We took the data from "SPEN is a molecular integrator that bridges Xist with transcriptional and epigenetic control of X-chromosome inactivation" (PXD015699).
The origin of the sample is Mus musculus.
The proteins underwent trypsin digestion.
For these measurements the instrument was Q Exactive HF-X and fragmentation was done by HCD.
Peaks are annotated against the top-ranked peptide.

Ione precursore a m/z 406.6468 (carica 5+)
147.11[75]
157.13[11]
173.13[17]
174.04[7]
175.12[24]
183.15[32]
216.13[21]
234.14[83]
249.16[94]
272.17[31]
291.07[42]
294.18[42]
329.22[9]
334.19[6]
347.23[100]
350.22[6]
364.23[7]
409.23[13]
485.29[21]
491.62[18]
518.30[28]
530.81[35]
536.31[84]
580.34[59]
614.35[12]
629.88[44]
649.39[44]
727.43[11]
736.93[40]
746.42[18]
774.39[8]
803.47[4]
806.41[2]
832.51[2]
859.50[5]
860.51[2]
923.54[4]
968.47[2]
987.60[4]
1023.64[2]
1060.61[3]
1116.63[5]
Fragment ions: 347.23: y_3 | 234.14: y_2 | 147.11: y_1 | 580.34: b_10^2+ | 629.88: b_11^2+ | 736.93: b_13^2+ | 530.81: b_9^2+ | 216.13: y_2-H2O | 491.62: b_13^3+ | 614.35: b_5 | 727.43: b_6 | 329.22: a_3 | 334.19: internal PVH | 1060.61: b_9
First choice: LDKEKLPVHVVVDPILSK
Est. probability: 99%
Alternatives: none
Modifications: none; Theoretical neutral mass: 2028.1983 Da; Intensity explained: 48%; Backbone bonds with an ion: 9 of 17; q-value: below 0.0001; Protein: DNA repair and recombination protein RAD54-like (Rad54l, P70270); Position in protein: 134-151; Protein's organism: Mus musculus